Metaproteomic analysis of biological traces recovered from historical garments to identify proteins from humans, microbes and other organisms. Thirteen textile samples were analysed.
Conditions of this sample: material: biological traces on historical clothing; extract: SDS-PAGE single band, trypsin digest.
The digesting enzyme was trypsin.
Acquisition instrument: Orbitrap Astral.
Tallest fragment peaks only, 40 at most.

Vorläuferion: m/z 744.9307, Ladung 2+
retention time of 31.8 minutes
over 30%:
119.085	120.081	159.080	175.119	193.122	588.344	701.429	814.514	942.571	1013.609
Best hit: FGLSAAQLLSVVQR (confidence 45%); alternatively FGLSAAQLISVVQR (confidence 45%)
Mass alone cannot separate the I and L versions.
Measured neutral mass: 1487.847 Da
Peak assignments (top candidate):
* 175.119 = y1
* 588.344 = y5
* 701.429 = y6
* 814.514 = y7
* 942.571 = y8
* 1013.609 = y9
* 120.081 = F immonium